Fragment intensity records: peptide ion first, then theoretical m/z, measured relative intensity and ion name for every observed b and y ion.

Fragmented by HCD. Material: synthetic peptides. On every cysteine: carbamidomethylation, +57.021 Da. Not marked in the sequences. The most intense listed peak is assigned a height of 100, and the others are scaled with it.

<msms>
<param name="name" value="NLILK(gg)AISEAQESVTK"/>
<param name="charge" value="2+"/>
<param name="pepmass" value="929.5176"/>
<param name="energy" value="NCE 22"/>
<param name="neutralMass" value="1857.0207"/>
<mz>147.113 228.134 248.160 341.218 347.229 434.261 454.302 563.304 691.362 696.440 702.870 759.412 762.399 767.477 815.954 856.465 872.496 880.561 891.442 967.594 978.474 1091.558 1096.636 1162.595 1167.673 1295.732 1404.733 1424.774 1517.817 1610.875</mz>
<height>4 14 17 49 8 27 24 14 21 52 18 59 31 36 60 10 39 76 27 19 100 59 14 85 12 10 34 16 29 7</height>
<annotation>"y1" "b2" "y2" "b3" "y3" "y4" "b4" "y5" "y6" "b5" "y12^2" "y13^2" "y7" "b6" "y14^2" "b15^2" "y15^2" "b7" "y8" "b8" "y9" "y10" "b9" "y11" "b10" "b11" "y12" "b12" "y13" "b14"</annotation>
</msms>

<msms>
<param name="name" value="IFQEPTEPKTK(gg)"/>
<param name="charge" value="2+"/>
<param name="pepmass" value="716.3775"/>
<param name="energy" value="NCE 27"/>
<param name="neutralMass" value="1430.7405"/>
<mz>261.156 362.203 389.218 457.751 518.261 586.303 587.351 659.836 716.361 817.441 845.404 914.494 1043.537 1171.595</mz>
<height>16 6 22 12 20 5 42 7 59 4 4 100 26 10</height>
<annotation>"y1" "y2" "b3" "y7^2" "b4" "b10^2" "y4" "y10^2" "b6" "y6" "b7" "y7" "y8" "y9"</annotation>
</msms>

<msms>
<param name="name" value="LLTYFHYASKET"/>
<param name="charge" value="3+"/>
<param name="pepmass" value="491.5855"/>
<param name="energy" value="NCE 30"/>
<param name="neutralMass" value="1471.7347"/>
<mz>120.066 227.175 249.108 328.223 377.203 418.201 464.235 491.286 491.735 535.272 573.267 623.791 680.333 698.336 835.394 982.463 1145.526</mz>
<height>33 43 8 3 7 30 11 41 33 19 27 100 35 34 25 15 6</height>
<annotation>"y1" "b2" "y2" "b3" "y3" "y7^2" "y4" "b4" "y8^2" "y5" "y9^2" "y10^2" "y11^2" "y6" "y7" "y8" "y9"</annotation>
</msms>

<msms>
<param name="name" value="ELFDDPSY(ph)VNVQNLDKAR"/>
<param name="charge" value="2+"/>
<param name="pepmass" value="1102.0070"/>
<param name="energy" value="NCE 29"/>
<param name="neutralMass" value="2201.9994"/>
<mz>175.119 243.134 246.156 374.251 390.202 489.278 505.229 602.362 620.256 700.340 716.405 792.383 804.341 844.464 849.896 907.409 943.532 980.944 1037.486 1047.371 1057.575 1146.439 1156.643 1260.482 1359.550 1399.673 1486.705 1583.758 1698.785</mz>
<height>6 8 6 14 2 8 2 5 6 3 13 100 1 21 26 7 9 16 4 5 24 3 15 1 1 3 3 13 1</height>
<annotation>"y1" "b2" "y2" "y3" "b3" "y4" "b4" "y5" "b5" "y11^2" "y6" "y13^2" "b7" "y7" "y14^2" "y15^2" "y8" "y16^2" "y17^2" "b8" "y9" "b9" "y10" "b10" "b11" "y11" "y12" "y13" "y14"</annotation>
</msms>

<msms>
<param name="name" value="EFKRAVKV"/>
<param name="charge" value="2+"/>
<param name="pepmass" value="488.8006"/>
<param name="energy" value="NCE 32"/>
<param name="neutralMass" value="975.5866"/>
<mz>118.086 246.181 277.118 350.745 424.279 430.261 561.314 572.388 632.352 700.483 731.420 847.551 859.515</mz>
<height>13 45 3 8 26 100 8 12 18 33 69 7 25</height>
<annotation>"y1" "y2" "b2" "y6^2" "y7^2" "b7^2" "b4" "y5" "b5" "y6" "b6" "y7" "b7"</annotation>
</msms>

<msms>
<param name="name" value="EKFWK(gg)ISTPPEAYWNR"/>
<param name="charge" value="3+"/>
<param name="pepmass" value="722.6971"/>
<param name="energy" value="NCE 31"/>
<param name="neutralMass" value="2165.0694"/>
<mz>175.119 258.145 289.162 405.213 468.222 475.241 516.749 567.272 591.293 638.305 709.342 833.430 838.384 935.437 946.515 1032.490 1133.537 1134.594 1220.569 1333.654</mz>
<height>2 3 2 5 19 5 100 1 4 7 14 5 9 49 4 39 5 11 5 2</height>
<annotation>"y1" "b2" "y2" "b3" "y7^2" "y3" "y8^2" "y9^2" "b4" "y4" "y5" "b5" "y6" "y7" "b6" "y8" "y9" "b8" "y10" "y11"</annotation>
</msms>

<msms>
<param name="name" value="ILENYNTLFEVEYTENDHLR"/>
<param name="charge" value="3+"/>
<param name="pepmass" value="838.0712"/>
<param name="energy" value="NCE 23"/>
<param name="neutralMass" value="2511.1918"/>
<mz>175.119 227.175 288.203 356.218 425.262 442.715 470.261 524.246 540.289 588.768 633.324 638.302 654.332 702.823 747.367 776.357 783.374 832.899 848.415 883.423 884.422 940.445 961.499 1021.976 1047.485 1078.998 1143.519 1176.528 1200.061 1237.610 1275.596 1404.639 1551.707</mz>
<height>3 59 2 14 2 1 6 3 1 3 8 5 3 6 2 17 5 11 2 15 14 42 2 24 10 41 100 10 12 1 3 2 2</height>
<annotation>"y1" "b2" "y2" "b3" "y3" "y7^2" "b4" "y8^2" "y4" "y9^2" "b5" "y10^2" "y5" "y11^2" "b6" "y12^2" "y6" "y13^2" "b7" "y14^2" "y7" "y15^2" "b8" "y16^2" "y8" "y17^2" "y18^2" "y9" "y19^2" "b10" "y10" "y11" "y12"</annotation>
</msms>